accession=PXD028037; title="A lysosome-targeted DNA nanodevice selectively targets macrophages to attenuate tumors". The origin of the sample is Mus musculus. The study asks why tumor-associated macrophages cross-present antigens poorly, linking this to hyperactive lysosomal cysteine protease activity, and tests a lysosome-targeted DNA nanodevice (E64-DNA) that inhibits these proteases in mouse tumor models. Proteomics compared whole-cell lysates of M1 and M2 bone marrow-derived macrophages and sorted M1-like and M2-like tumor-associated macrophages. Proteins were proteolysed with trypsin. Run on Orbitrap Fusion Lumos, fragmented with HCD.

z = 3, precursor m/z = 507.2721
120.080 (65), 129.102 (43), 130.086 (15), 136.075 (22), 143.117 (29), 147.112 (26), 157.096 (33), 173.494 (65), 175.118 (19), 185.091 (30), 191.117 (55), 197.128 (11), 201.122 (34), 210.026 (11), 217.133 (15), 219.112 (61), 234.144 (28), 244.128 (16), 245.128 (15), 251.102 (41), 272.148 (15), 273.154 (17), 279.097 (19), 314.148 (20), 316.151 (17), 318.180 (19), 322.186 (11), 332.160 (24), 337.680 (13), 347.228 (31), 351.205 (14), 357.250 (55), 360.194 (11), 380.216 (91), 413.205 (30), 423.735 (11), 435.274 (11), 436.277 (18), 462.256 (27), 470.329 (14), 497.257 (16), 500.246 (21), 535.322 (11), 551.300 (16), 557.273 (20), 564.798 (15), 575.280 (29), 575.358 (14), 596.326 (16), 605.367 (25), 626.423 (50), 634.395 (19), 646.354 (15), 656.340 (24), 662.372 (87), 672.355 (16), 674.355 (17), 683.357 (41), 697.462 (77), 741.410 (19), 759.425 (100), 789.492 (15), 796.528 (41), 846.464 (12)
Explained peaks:
147.112: y(1) +K
234.144: y(2) +S
347.228: y(3) +L
462.256: y(4) +D
662.372: y(6) +SL
759.425: y(7) +P
380.216: y(7)++
846.464: y(8) +S
423.735: y(8)++
185.091: b(2) +SP
332.160: b(3) +F
575.280: b(6) +SVG
674.355: b(7) +V
129.102: y(1)-H2O
130.086: y(1)-NH3
741.410: y(7)-H2O
314.148: b(3)-H2O
500.246: b(5)-H2O
557.273: b(6)-H2O
656.340: b(7)-H2O
157.096: a(2)
646.354: a(7)
201.122: internal-SL
217.133: internal-PF-CO
244.128: internal-SVG
245.128: internal-PF
316.151: internal-SLD
413.205: internal-PSLD
120.080: imm F
Top candidate: SPFSVGVSPSLDLSK (secure)
Modifications: none
Calculated mass: 1518.7930 Da
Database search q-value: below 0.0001
Source protein: Filamin-A (Flna, Q8BTM8)
Species: Mus musculus
Observed mass: 1518.794 Da
Stretches of unproven order: S1-P2, S4-G6, S10-L11
Probable co-eluting peptide: AFVAGVLPLK [z=2] - b(2) 219.112, b(3) 318.180, y(3) 357.250, y(6) 626.423, y(7) 697.462, y(8) 796.528